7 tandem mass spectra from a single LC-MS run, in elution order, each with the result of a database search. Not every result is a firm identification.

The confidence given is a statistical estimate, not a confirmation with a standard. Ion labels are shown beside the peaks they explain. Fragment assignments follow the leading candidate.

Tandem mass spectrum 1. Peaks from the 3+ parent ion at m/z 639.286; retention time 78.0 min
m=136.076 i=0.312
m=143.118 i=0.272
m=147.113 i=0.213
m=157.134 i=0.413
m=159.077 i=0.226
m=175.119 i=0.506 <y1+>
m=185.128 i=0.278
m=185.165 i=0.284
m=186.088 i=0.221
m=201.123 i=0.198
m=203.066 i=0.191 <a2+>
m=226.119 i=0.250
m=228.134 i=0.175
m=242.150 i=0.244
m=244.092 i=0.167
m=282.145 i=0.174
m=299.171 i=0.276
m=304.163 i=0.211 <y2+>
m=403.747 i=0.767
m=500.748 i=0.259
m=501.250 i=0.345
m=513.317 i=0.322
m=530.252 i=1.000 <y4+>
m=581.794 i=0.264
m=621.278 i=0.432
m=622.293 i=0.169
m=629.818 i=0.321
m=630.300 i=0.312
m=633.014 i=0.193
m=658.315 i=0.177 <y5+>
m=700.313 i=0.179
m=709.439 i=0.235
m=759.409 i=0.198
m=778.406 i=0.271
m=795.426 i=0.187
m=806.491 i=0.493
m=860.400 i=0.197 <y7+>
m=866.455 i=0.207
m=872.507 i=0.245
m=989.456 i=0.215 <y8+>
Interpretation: DDDSPAPQVETTQPEER at M+2
Match confidence: good, 90%
Modifications: none
Calculated mass: 1912.8286 Da
Matched intensity: 22%
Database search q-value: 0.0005

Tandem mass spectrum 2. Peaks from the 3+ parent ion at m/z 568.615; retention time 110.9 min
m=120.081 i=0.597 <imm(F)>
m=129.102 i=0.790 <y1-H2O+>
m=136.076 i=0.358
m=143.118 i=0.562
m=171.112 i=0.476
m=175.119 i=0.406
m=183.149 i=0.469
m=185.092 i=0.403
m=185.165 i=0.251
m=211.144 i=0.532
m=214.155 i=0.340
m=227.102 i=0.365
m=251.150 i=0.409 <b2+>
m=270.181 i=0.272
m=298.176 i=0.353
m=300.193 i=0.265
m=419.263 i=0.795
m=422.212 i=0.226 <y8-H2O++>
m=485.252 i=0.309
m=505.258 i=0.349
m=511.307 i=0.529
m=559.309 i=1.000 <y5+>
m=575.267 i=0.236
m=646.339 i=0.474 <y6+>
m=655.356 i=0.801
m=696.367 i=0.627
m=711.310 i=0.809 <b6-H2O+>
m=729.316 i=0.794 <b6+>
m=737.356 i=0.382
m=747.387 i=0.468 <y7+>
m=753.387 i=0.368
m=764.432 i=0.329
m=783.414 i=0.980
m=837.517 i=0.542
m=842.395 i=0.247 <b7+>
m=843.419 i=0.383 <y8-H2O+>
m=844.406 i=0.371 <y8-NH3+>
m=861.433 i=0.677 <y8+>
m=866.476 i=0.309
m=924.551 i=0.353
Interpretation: IHEDFSINTSPESVK at M+1
Match confidence: good, 90%
Modifications: none
Calculated mass: 1701.8210 Da
Matched intensity: 38%
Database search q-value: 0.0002

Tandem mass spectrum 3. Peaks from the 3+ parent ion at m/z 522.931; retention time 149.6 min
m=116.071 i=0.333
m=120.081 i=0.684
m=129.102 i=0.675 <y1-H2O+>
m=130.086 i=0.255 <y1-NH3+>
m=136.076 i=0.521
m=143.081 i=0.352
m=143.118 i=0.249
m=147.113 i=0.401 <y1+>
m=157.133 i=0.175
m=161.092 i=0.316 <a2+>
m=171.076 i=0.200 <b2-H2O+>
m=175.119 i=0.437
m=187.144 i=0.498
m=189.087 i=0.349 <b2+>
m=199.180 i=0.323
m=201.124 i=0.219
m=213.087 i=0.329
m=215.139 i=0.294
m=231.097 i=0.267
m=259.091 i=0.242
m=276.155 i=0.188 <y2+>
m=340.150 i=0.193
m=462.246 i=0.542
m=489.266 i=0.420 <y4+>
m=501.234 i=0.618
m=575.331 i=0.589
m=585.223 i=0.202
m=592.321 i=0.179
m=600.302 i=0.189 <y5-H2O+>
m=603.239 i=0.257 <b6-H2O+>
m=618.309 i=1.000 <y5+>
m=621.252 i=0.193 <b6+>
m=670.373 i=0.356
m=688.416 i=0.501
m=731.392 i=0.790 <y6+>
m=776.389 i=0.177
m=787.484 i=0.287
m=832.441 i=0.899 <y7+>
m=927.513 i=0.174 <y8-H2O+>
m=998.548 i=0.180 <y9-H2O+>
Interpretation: STETMALTLENVEK at M+1
Match confidence: firm, 99%
Modifications: none
Calculated mass: 1564.7654 Da
Matched intensity: 43%
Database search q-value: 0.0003

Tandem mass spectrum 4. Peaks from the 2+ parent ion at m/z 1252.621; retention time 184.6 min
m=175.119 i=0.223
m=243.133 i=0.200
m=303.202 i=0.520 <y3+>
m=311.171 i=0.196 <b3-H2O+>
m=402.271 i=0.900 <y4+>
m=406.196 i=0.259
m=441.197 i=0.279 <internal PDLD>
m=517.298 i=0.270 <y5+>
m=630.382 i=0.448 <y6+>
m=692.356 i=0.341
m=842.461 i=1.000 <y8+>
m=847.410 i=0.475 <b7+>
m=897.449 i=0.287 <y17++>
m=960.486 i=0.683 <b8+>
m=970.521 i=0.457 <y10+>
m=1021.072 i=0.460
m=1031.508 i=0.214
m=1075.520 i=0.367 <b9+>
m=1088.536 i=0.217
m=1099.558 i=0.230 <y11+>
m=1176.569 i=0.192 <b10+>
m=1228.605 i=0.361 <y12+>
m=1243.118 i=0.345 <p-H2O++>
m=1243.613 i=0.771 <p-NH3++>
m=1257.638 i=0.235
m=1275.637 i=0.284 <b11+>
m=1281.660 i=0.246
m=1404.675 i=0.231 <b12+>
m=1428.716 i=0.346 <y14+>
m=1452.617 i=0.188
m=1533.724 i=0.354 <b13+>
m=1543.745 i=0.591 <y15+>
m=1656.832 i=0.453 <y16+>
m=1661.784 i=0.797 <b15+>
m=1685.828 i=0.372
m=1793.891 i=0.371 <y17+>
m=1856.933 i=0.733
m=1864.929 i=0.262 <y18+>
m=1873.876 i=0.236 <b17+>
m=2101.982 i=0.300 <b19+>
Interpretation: NLTYFAHLDTVEEGAPDLDVGVK at M+1
Match confidence: firm, 99%
Modifications: none
Calculated mass: 2502.2278 Da
Matched intensity: 76%
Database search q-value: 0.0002

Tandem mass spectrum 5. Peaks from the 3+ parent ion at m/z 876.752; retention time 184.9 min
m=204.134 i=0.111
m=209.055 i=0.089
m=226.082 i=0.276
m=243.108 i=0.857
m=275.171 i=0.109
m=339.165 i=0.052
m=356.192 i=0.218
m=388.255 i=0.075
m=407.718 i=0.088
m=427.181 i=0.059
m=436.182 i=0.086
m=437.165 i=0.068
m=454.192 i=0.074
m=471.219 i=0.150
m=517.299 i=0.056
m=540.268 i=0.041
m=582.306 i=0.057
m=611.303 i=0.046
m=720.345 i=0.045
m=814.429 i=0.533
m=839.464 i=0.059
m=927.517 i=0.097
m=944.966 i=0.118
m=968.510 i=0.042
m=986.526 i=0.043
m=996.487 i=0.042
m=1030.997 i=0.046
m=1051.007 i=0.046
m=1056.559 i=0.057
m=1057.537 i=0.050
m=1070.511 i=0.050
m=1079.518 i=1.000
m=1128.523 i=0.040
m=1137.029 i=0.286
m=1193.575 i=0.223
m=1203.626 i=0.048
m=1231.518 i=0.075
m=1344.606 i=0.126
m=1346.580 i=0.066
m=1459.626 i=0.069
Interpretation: no peptide assigned

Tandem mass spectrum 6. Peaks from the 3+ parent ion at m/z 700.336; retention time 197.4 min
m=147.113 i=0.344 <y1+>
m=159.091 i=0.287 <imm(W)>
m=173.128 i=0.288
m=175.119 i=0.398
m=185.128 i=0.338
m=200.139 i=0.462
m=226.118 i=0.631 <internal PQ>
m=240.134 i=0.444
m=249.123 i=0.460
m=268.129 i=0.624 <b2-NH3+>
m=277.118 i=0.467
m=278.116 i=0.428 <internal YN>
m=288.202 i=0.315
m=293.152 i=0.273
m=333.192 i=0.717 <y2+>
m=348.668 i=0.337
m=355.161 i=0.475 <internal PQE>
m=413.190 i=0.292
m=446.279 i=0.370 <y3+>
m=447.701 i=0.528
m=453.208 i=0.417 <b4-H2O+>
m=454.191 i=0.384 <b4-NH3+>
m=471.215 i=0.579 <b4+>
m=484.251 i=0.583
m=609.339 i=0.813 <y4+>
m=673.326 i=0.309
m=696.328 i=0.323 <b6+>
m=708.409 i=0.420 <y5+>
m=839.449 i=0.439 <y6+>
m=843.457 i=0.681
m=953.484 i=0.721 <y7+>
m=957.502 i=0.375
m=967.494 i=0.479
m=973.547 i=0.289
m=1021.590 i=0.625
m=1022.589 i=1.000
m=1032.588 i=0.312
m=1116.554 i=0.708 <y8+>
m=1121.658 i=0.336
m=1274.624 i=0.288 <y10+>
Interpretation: [+57.0215]-QVADPQESAYNMVYLWK
Match confidence: tentative, 55%
Other contenders: QVAD[+57.0215]PQESAYNMVYLWK (speculative, 20%)
The site of the modification is ambiguous.

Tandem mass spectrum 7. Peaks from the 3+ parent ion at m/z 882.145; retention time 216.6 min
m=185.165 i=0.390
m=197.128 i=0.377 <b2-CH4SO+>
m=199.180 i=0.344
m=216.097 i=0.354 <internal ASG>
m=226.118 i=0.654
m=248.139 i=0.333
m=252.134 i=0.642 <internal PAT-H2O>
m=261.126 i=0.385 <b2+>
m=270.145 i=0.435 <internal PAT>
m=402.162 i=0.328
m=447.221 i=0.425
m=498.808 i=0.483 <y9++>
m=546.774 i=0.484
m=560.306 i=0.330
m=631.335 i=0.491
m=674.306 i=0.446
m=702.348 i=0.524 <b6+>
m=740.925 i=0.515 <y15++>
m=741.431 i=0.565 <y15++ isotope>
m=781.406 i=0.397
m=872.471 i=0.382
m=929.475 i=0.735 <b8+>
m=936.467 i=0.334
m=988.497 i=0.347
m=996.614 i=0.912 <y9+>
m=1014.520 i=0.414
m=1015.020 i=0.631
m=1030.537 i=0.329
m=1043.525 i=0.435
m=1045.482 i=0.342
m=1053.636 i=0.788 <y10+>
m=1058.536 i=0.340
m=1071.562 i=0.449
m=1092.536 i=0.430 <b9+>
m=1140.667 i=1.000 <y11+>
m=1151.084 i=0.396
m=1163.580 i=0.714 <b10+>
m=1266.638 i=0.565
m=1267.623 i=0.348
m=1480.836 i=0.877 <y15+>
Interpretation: M[+15.9949]LELQALNYAPATASGPLLQDVALK at M+1
Match confidence: good, 90%
Modifications: oxidation on M1
Calculated mass: 2642.3989 Da
Matched intensity: 49%
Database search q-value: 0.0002

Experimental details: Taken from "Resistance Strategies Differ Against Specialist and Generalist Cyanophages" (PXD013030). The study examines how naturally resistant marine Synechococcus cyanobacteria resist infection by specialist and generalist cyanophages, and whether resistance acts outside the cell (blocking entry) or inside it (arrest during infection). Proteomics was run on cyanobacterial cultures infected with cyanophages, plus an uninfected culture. The sample: organism: Synechococcus; treatment: cyanophage infection. Digestion was done with trypsin. For these measurements the instrument was Q Exactive and fragmentation was done by HCD.